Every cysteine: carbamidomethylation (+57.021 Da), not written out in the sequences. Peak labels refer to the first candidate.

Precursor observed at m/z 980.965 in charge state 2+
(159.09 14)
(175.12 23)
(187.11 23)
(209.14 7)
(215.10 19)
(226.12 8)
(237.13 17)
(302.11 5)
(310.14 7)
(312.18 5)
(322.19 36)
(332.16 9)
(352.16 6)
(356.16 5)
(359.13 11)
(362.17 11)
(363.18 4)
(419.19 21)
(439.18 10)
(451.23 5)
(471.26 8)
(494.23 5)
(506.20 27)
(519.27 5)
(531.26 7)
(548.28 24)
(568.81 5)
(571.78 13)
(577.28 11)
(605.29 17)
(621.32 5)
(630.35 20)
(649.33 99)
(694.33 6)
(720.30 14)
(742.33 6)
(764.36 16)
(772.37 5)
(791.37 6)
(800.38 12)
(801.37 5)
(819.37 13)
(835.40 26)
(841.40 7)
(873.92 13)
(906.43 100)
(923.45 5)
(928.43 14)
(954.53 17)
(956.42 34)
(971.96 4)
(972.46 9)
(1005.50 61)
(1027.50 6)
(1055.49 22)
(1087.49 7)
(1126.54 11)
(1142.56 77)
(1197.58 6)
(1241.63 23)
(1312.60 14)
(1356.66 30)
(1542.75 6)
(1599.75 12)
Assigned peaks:
- 175.12: y1 +R
- 322.19: y2 +F
- 451.23: y3 +E
- 548.28: y4 +P
- 649.33: y5 +T
- 764.36: y6 +D
- 835.40: y7 +A
- 906.43: y8 +A
- 1005.50: y9 +V
- 1142.56: y10 +H
- 571.78: y10(2+)
- 1241.63: y11 +V
- 621.32: y11(2+)
- 1356.66: y12 +D
- 1542.75: y13 +W
- 1599.75: y14 +G
- 800.38: y14(2+)
- 873.92: y15(2+) +F
- 923.45: y16(2+) +V
- 215.10: b2 +DV
- 362.17: b3 +F
- 419.19: b4 +G
- 720.30: b6 +WD
- 819.37: b7 +V
- 956.42: b8 +H
- 1055.49: b9 +V
- 1126.54: b10 +A
- 1197.58: b11 +A
- 1312.60: b12 +D
- 531.26: y4-NH3
- 791.37: y14-H2O(2+)
- 187.11: a2
- 928.43: a8
- 1027.50: a9
- 971.96: prec-H2O(2+)
- 972.46: prec-NH3(2+)
- 209.14: internal VH-CO
- 237.13: internal VH
- 302.11: internal WD
- 352.16: internal DVH
- 359.13: internal GWD
- 506.20: internal FGWD
- 159.09: Imm-W
First choice: DVFGWDVHVAADTPEFR
Reliability: high, 99%
Other candidates: none close
Mods: none
Explained intensity: 84%
Cleavages seen: 16 of 16
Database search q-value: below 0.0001
Protein match: Hydroxylase (FRAAL0383, Q0RTN9)
Precursor neutral mass: 1959.915 Da
Stretches of unproven order: none

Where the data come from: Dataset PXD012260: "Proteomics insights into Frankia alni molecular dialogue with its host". The sample under study is from Frankia alni ACN14a. Cleaved with trypsin. Acquired on Q Exactive.